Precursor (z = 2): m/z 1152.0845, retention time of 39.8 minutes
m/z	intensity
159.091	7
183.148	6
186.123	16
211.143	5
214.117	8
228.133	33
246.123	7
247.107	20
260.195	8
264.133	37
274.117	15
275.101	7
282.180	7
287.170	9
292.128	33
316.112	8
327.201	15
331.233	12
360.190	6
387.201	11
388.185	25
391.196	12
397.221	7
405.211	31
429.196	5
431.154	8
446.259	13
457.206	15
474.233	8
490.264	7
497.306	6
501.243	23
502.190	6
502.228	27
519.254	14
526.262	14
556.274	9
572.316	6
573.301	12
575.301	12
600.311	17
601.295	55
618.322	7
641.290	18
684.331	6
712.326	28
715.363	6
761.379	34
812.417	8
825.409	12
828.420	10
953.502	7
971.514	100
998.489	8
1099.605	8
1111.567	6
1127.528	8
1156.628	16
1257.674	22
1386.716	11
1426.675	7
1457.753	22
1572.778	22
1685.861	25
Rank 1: QYLNVLDAETGKPIWEDAIK
Match probability: 90%
Monoisotopic mass: 2302.1845 Da
Error: -13.0 ppm
Matched intensity: 85%
Bond coverage: 17 of 19
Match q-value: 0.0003
Organism: Flavobacterium johnsoniae
Precursor neutral mass: 2302.154 Da
Order not fixed by the main ion series: Q1-Y2, I19-K20
Peak annotations:
159.091	7	immonium W
183.148	6	PI-28 internal
186.123	16	GK internal
211.143	5	PI internal
214.117	8	NV internal
228.133	33	LN internal
246.123	7	?
247.107	20	?
260.195	8	y(2)
264.133	37	a(2)
274.117	15	b(2)-18
275.101	7	b(2)-17
282.180	7	?
287.170	9	TGK internal
292.128	33	b(2)
316.112	8	DAE internal
327.201	15	LNV internal
331.233	12	y(3)
360.190	6	?
387.201	11	b(3)-18
388.185	25	b(3)-17
391.196	12	YLN internal
397.221	7	PIW internal
405.211	31	b(3)
429.196	5	LDAE internal
431.154	8	WED internal
446.259	13	y(4)
457.206	15	?
474.233	8	?
490.264	7	YLNV internal
497.306	6	?
501.243	23	b(4)-18
502.190	6	WEDA internal
502.228	27	b(4)-17
519.254	14	b(4)
526.262	14	PIWE internal
556.274	9	?
572.316	6	?
573.301	12	?
575.301	12	y(5)
600.311	17	b(5)-18
601.295	55	b(5)-17
618.322	7	b(5)
641.290	18	PIWED internal
684.331	6	?
712.326	28	PIWEDA internal
715.363	6	b(13)^2+
761.379	34	y(6)
812.417	8	?
825.409	12	?
828.420	10	b(7)-18
953.502	7	y(8)-18
971.514	100	y(8)
998.489	8	?
1099.605	8	y(9)
1111.567	6	?
1127.528	8	?
1156.628	16	y(10)
1257.674	22	y(11)
1386.716	11	y(12)
1426.675	7	?
1457.753	22	y(13)
1572.778	22	y(14)
1685.861	25	y(15)

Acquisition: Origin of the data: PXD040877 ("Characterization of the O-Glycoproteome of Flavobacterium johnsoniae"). Species of origin: Flavobacterium johnsoniae UW101. The sample: strain: UW101; material: soluble fraction; extract: SDS-PAGE gel bands, trypsin digest. Protease used: trypsin. Acquired on Orbitrap Fusion Lumos.